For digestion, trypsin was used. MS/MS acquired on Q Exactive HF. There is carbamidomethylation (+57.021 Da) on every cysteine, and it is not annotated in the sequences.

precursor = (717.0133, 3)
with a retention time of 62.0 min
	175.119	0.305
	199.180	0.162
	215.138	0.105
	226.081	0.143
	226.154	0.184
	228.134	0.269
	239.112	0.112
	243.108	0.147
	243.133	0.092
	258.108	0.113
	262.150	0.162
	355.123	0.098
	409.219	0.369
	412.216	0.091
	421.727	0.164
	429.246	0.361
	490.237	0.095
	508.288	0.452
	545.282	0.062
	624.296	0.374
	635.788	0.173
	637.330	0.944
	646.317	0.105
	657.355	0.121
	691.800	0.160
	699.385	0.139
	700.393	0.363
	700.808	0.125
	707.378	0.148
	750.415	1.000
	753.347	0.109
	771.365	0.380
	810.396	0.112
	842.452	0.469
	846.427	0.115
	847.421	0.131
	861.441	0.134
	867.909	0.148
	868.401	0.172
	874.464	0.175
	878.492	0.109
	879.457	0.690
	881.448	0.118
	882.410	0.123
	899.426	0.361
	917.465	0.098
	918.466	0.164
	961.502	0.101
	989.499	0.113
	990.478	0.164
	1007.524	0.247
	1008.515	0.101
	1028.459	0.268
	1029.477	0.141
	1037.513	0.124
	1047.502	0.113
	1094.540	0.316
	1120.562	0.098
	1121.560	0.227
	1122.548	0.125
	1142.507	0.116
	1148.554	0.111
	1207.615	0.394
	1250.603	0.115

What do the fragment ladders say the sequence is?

Given a precursor m/z of 717.0133 and a charge of 3+, the neutral mass equals 2148.018 Da.

y series from the C-terminal end, starting value H2O + H+ (19.018):
y1 175.119: +156.101 = R
y2 262.150: +87.031 = S
y3 409.219: +147.069 = F
y4 508.288: +99.069 = V
y5 637.330: +129.042 = E
y6 750.415: +113.085 = L/I
y7 879.457: +129.042 = E
y8 1007.524: +128.067 = Q
y9 1121.560: +114.036 = N
y10 1250.603: +129.043 = E
What remains between the final y ion and the whole peptide (MH+)? 898.42 = a gap (residues unknown)

b ions: N-terminus first, starting mass one proton (1.007):
b(n) 624.296: +623.289 = a gap (residues unknown)
b(n) 771.365: +147.069 = F
b(n) 899.426: +128.061 = Q
b(n) 1028.459: +129.033 = E
b(n) 1142.507: +114.048 = N

The steps fix [gap 623.289]FQENQELEVFSR, where a mass stands for residues that they leave open. L = Leu or Ile.

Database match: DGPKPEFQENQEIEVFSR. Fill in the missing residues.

Gap 623.289 -> DGPKPE (623.291)
The whole peptide comes to 2148.012 Da, against 2148.018 measured.

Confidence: very high, 99%
Interpreted peaks: 175.12 y1; 215.14 EI-CO internal; 226.15 PK internal; 243.11 NQ internal; 243.13 EI internal; 258.11 QE internal; 262.15 y2; 409.22 y3; 508.29 y4; 624.30 b6; 635.79 b11++; 637.33 y5; 691.80 b12-NH3++; 750.42 y6; 753.35 b7-H2O; 771.37 b7; 861.44 y7-H2O; 867.91 y14-NH3++; 879.46 y7; 899.43 b8; 989.50 y8-H2O; 990.48 y8-NH3; 1007.52 y8; 1028.46 b9; 1121.56 y9; 1142.51 b10; 1250.60 y10